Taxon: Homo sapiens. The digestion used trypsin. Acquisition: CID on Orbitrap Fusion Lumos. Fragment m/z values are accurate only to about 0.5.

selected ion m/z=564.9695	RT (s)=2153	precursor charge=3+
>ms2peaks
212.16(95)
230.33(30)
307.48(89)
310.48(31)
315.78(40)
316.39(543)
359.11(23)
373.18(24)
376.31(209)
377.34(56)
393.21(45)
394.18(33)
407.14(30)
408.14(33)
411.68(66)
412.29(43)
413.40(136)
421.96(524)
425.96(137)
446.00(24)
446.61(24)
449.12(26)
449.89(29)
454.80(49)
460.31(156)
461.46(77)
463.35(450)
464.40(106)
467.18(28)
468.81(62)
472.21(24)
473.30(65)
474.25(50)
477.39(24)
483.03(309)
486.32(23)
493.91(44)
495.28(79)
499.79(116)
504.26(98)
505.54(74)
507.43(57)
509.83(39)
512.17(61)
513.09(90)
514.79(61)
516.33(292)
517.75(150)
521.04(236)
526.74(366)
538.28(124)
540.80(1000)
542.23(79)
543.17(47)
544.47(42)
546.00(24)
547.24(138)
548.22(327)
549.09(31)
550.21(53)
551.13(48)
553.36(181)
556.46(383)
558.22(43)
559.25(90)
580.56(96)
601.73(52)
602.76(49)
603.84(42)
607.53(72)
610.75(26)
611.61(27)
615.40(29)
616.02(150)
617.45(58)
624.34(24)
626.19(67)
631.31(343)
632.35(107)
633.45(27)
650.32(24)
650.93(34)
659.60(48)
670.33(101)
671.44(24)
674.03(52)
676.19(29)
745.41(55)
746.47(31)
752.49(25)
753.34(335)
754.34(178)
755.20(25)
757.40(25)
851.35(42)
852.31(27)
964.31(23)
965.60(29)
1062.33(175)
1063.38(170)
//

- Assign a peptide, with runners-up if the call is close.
  (+229.16)-TEPLT(+79.97)PNPASK(+229.16)
Probability correct: 0.99

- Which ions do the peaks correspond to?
  376.31,y1
463.35,y2
631.31,y4
316.39,y4++
745.41,y5
421.96,y6++
617.45,y9++
460.31,b2
670.33,b4
851.35,b5
580.56,b8++
616.02,b9++
516.33,y3-H2O
425.96,b6-H3PO4++
483.03,b7-H3PO4++
559.25,parent-H2O+++
464.40,y2 isotope
632.35,y4 isotope
671.44,b4 isotope
746.47,y5 isotope
852.31,b5 isotope

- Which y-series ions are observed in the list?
  y1, y2, y4, y5, y6 and y9.